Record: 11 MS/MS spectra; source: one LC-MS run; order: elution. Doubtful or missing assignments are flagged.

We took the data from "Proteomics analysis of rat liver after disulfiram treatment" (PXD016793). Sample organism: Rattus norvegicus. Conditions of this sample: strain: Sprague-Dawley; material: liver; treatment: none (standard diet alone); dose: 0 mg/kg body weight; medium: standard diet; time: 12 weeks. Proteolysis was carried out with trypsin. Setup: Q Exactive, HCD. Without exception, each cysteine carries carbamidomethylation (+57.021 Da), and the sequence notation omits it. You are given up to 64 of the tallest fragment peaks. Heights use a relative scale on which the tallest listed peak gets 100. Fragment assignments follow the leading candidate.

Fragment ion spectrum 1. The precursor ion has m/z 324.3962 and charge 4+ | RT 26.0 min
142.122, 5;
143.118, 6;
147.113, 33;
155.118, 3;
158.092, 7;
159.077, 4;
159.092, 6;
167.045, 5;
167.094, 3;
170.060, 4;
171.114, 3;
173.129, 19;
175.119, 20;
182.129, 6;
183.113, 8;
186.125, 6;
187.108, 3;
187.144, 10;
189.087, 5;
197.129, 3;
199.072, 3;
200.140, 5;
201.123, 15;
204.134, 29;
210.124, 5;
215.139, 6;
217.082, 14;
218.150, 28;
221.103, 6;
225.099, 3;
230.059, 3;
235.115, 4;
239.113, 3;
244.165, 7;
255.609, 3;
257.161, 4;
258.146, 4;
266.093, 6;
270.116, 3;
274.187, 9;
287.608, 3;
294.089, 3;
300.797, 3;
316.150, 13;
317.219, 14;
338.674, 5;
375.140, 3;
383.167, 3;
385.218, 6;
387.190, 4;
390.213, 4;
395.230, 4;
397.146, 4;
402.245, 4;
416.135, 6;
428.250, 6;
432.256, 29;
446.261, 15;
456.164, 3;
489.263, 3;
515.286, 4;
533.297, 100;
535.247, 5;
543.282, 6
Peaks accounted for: 147.113 is y1 | 221.103 is b2-CH4SO | 338.674 is y6²⁺ | 395.230 is y3 | 456.164 is b4
Possible sequences:
  HM[Oxidation]NGYGSHTFK	90%
Calculated monoisotopic mass: 1293.5561 Da | Precursor mass error: -0.3 ppm | Explained intensity: 9%

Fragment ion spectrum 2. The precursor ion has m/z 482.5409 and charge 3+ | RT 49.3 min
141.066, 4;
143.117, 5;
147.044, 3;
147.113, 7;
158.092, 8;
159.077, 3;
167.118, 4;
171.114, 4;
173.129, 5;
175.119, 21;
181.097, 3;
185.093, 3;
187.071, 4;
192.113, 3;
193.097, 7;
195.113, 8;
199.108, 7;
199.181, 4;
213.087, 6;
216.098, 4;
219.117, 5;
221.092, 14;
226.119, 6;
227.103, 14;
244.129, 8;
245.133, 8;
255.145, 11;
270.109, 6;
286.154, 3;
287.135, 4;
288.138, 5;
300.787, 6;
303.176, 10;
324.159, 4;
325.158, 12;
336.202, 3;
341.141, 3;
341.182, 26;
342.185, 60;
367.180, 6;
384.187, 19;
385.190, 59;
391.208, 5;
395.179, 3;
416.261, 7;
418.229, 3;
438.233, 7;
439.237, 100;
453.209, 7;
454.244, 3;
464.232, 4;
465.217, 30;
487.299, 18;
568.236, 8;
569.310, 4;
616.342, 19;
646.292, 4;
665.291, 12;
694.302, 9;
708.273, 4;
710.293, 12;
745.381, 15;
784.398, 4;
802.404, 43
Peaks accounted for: 158.092 is y1-NH3 | 175.119 is y1 | 391.208 is b3 | 453.209 is y3 | 568.236 is y4 | 646.292 is b6-CH4SO | 665.291 is y5 | 710.293 is b6
Possible sequences:
  RYAM[Oxidation]GDAPDYDR	90%
Calculated monoisotopic mass: 1444.6041 Da | Precursor mass error: -2.3 ppm | Explained intensity: 11%

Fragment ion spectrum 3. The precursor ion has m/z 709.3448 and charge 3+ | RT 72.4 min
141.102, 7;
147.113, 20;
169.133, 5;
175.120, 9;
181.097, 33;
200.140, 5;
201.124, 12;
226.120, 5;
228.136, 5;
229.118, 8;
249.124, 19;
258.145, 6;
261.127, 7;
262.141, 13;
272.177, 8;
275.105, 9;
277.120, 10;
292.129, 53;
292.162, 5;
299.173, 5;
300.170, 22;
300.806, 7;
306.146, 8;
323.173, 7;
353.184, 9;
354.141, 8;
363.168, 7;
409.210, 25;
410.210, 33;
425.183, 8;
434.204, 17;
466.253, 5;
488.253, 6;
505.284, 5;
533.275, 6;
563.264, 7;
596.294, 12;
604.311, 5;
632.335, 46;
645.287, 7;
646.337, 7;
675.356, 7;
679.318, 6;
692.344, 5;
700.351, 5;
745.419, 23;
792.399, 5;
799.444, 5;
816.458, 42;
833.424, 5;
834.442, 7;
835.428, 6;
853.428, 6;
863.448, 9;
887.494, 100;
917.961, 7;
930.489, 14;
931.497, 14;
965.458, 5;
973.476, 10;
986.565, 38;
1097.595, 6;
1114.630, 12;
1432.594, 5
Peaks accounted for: 147.113 is y1 | 275.105 is b2-NH3 | 292.129 is b2 | 853.428 is y13²⁺ | 917.961 is y14²⁺ | 973.476 is y15-NH3²⁺
Possible sequences:
  YQEEFEHFQQELDKKK	60%

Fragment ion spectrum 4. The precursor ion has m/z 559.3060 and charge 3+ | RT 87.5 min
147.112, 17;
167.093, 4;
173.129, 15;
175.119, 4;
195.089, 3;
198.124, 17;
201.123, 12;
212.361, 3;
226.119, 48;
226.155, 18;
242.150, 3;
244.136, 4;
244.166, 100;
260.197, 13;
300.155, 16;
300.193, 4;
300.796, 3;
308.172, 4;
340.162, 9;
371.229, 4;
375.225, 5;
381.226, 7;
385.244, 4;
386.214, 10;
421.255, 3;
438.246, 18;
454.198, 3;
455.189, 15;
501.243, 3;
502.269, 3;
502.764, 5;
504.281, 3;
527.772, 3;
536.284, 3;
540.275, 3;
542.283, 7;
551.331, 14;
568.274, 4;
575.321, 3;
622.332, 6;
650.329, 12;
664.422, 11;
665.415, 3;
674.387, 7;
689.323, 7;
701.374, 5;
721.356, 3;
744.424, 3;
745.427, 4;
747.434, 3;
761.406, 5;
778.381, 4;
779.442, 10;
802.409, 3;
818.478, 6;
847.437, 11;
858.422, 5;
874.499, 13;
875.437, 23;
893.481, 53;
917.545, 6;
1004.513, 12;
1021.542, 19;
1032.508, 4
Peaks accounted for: 175.119 is y1 | 371.229 is b3 | 386.214 is y4 | 501.243 is y5 | 689.323 is y7 | 761.406 is b6 | 802.409 is y8 | 874.499 is b7
Possible sequences:
  LKENYILLSTDGPGR	90%
Calculated monoisotopic mass: 1674.8941 Da | Precursor mass error: +1.2 ppm | Explained intensity: 8%
Probably co-isolated: SIVAFLKDPK, 2+, precursor 559.33. Ions: 147.112 is y1 | 201.123 is b2 | 244.166 is y2 | 300.193 is b3 | 747.434 is y6 | 818.478 is y7 | 917.545 is y8

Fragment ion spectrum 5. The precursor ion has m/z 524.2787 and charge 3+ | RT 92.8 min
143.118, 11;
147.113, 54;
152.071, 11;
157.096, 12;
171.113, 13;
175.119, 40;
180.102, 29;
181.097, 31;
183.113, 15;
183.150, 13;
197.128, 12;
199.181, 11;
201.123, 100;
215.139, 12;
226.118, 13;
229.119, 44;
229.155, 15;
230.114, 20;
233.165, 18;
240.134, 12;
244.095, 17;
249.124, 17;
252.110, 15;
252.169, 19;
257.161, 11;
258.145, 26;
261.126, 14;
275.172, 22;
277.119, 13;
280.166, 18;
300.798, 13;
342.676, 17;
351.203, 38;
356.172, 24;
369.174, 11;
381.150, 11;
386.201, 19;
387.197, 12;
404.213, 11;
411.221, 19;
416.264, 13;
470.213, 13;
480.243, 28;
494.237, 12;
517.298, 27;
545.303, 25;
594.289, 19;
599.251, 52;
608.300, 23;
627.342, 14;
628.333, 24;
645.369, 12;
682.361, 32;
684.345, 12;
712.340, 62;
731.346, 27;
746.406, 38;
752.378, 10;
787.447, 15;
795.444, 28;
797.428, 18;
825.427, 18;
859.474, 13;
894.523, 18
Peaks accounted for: 147.113 is y1 | 257.161 is y2-H2O | 258.145 is y2-NH3 | 275.172 is y2 | 356.172 is b3 | 381.150 is int(HNE) | 386.201 is y3-H2O | 404.213 is y3 | 470.213 is b4 | 494.237 is int(HNEL) | 517.298 is y4 | 599.251 is b5 | 627.342 is y5-H2O | 628.333 is y5-NH3 | 684.345 is a6 | 712.340 is b6 | 746.406 is y6 | 797.428 is a7 | 825.427 is b7 | 859.474 is y7
Possible sequences:
  AFHNELLTQLEQK	99%
Calculated monoisotopic mass: 1569.8151 Da | Precursor mass error: -0.5 ppm | Explained intensity: 35% | Taxon: Rattus norvegicus

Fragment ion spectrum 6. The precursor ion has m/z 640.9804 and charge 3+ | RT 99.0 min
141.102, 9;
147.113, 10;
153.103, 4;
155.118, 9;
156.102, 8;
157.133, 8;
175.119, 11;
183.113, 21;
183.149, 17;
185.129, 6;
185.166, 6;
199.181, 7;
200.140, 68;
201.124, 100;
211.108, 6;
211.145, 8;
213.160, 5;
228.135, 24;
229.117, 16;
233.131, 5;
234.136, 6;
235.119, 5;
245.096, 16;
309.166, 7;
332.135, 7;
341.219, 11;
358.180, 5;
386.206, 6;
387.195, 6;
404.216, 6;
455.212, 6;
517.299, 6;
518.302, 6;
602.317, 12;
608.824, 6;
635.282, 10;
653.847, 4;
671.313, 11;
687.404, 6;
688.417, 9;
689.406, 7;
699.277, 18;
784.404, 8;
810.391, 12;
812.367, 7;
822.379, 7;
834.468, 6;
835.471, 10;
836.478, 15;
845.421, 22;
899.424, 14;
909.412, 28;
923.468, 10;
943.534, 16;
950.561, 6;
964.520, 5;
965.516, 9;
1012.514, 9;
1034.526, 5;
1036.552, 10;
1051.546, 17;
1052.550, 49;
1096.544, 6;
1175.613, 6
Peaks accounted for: 147.113 is y1 | 201.124 is a2 | 211.108 is b2-H2O | 229.117 is b2 | 358.180 is int(M[Oxidation]IP) | 455.212 is y8²⁺ | 635.282 is y6-CH4SO | 699.277 is y6 | 812.367 is y7 | 845.421 is y8-CH4SO | 899.424 is b8 | 909.412 is y8 | 1012.514 is b9
Possible sequences:
  DISLVHSM[Oxidation]IPLGSCTM[Oxidation]K	90%
Calculated monoisotopic mass: 1919.9155 Da | Precursor mass error: +2.0 ppm | Explained intensity: 32% | Taxon: Rattus norvegicus

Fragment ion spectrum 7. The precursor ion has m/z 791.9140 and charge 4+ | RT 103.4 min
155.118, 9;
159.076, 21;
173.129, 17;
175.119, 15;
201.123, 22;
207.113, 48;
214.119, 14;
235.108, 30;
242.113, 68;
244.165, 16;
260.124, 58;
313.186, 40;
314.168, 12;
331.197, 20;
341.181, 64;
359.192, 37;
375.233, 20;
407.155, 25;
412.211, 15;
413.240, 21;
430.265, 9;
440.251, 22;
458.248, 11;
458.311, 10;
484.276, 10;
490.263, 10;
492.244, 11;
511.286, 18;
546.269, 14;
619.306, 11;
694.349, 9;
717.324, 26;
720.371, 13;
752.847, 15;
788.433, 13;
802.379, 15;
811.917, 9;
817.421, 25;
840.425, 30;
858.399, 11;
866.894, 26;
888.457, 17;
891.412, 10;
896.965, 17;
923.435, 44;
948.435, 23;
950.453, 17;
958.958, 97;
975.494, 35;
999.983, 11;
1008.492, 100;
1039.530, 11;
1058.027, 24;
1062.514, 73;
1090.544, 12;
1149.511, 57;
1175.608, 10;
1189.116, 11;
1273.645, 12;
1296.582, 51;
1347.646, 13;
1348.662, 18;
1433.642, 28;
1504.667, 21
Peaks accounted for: 175.119 is y1 | 458.311 is y4 | 788.433 is b7 | 811.917 is y15²⁺ | 840.425 is b16²⁺ | 888.457 is y17-NH3²⁺ | 896.965 is y17²⁺ | 1039.530 is y20²⁺ | 1189.116 is y23²⁺ | 1273.645 is b12
Possible sequences:
  KTFPTVNPTTGEVIGHVAEGDRADVDLAVR	90%
Calculated monoisotopic mass: 3163.6262 Da | Precursor mass error: +0.2 ppm | Explained intensity: 9% | Taxon: Rattus norvegicus
Probably co-isolated: TGTVVALEVAHFSNGGNTEDLSR, 3+, precursor 792.06. Ions: 159.076 is b2 | 260.124 is b3 | 359.192 is b4 | 375.233 is y3 | 490.263 is y4 | 619.306 is y5 | 891.412 is y8 | 948.435 is y9 | 1149.511 is y11 | 1296.582 is y12 | 1433.642 is y13

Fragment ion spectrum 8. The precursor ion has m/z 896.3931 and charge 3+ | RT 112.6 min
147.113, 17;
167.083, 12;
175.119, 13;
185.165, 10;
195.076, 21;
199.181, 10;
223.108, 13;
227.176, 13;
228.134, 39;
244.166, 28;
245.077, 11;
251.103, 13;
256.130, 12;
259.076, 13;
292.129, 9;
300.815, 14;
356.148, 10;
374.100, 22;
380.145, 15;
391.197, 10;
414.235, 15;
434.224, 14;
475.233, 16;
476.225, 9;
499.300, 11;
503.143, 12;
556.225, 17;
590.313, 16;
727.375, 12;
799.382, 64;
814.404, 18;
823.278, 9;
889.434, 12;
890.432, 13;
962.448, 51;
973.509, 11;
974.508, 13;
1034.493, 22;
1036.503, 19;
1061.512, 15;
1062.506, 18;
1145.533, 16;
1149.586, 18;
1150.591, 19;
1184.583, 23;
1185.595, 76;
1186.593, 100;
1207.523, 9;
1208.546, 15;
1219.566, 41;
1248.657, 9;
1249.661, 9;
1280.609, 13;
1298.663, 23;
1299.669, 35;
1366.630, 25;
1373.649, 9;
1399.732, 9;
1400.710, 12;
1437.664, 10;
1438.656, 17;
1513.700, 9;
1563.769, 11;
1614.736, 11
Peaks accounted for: 147.113 is y1 | 259.076 is b2-NH3 | 374.100 is b3-NH3 | 434.224 is y4 | 503.143 is b4-NH3 | 590.313 is y6 | 727.375 is y7 | 814.404 is y8 | 823.278 is b7-H2O | 1034.493 is y10 | 1145.533 is y11-NH3 | 1219.566 is y12 | 1366.630 is y13 | 1513.700 is y14 | 1614.736 is y15
Possible sequences:
  QM[Oxidation]DESSFTMTFFGQGYSHGVSAEK	90%
Calculated monoisotopic mass: 2686.1316 Da | Precursor mass error: +9.6 ppm | Explained intensity: 21% | Taxon: Rattus norvegicus
Probably co-isolated: LGKDPNTYFIVGTAM[Oxidation]VYPEEAEPK, 3+, precursor 895.78. Ions: 244.166 is y2 | 414.235 is b4 | 799.382 is y7 | 889.434 is b8 | 962.448 is y8 | 1036.503 is b9 | 1061.512 is y9 | 1149.586 is b10 | 1208.546 is y10 | 1248.657 is b11 | 1437.664 is y13

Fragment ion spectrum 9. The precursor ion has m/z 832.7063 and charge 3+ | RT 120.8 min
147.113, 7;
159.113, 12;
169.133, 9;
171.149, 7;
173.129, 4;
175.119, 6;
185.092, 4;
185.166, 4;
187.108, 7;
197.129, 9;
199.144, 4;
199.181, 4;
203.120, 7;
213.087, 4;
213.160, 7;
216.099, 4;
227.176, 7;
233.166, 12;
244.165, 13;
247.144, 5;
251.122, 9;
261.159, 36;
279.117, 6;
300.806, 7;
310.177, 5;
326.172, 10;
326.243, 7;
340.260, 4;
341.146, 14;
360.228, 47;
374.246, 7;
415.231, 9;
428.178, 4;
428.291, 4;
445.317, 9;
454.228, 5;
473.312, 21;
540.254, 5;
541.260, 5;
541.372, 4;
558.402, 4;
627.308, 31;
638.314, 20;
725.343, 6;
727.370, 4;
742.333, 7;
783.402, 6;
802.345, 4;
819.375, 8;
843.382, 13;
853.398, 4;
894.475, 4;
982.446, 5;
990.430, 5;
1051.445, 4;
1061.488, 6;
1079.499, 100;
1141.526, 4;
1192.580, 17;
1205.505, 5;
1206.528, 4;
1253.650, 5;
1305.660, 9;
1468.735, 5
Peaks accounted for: 147.113 is y1 | 244.165 is y2 | 251.122 is a2 | 279.117 is b2 | 415.231 is y4 | 627.308 is y6 | 742.333 is y7 | 802.345 is b7-NH3 | 819.375 is b7 | 843.382 is y8 | 990.430 is y9 | 1205.505 is y12
Possible sequences:
  FMSPDQLPVEFGGTM[Oxidation]TDPDGNPK	90%
Calculated monoisotopic mass: 2495.0985 Da | Precursor mass error: -0.6 ppm | Explained intensity: 18%

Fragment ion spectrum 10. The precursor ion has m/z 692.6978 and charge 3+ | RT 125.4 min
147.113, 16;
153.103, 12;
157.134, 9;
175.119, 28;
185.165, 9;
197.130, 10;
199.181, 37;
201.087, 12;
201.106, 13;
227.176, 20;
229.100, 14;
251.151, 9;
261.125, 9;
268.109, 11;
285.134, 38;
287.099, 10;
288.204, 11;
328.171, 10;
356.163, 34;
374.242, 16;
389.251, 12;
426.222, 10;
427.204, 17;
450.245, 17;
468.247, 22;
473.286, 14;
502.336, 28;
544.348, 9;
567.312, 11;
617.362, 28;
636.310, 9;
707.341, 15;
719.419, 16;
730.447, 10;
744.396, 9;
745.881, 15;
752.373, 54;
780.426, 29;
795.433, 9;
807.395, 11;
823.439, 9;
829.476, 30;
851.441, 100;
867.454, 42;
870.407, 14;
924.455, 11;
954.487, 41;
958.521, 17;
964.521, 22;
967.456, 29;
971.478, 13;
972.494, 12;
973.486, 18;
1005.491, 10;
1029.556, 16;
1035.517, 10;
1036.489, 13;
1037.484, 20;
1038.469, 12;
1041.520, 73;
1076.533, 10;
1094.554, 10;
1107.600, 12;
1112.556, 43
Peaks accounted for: 175.119 is y1 | 285.134 is b2 | 288.204 is y2 | 389.251 is y3 | 426.222 is b8²⁺ | 468.247 is int(PLAAD) | 502.336 is y4 | 567.312 is int(PLAADV) | 617.362 is y5 | 752.373 is b7 | 780.426 is y6 | 851.441 is b8 | 867.454 is y7 | 954.487 is y8 | 964.521 is b9 | 1041.520 is y9 | 1094.554 is y10-H2O | 1112.556 is y10
Possible sequences:
  FHPLAADVLASSSYDLTIR	99%
Calculated monoisotopic mass: 2075.0688 Da | Precursor mass error: +1.4 ppm | Explained intensity: 48%

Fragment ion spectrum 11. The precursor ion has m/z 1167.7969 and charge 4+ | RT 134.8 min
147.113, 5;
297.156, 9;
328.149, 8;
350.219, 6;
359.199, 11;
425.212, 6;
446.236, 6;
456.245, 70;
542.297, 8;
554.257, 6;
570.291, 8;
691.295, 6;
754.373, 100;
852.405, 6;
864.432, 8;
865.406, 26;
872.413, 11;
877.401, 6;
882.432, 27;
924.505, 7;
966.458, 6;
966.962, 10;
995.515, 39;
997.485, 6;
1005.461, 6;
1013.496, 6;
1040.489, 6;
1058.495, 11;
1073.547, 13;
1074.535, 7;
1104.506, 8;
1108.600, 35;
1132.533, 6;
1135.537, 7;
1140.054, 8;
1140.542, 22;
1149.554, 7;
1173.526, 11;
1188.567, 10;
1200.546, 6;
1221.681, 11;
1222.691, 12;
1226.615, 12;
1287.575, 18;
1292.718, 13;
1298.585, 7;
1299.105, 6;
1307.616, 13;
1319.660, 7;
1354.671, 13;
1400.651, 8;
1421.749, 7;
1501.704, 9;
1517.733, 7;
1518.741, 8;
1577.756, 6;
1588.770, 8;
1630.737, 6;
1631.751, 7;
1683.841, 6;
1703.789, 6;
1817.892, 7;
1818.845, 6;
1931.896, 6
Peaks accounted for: 147.113 is y1 | 542.297 is y4 | 872.413 is y7 | 1013.496 is b27³⁺ | 1040.489 is y8-H2O | 1058.495 is y8 | 1135.537 is b10 | 1173.526 is y9 | 1188.567 is b11-H2O | 1200.546 is b21²⁺ | 1287.575 is y10 | 1299.105 is b23-NH3²⁺ | 1307.616 is b23²⁺ | 1319.660 is b12 | 1400.651 is y11 | 1501.704 is y12 | 1630.737 is y13 | 1631.751 is y13+i
Possible sequences:
  GLATFCLDKEALKDEYDDLSDLTPAQQETLNDWDSQFTFK	90%
Calculated monoisotopic mass: 4667.1537 Da | Precursor mass error: +1.0 ppm | Explained intensity: 20% | Taxon: Rattus norvegicus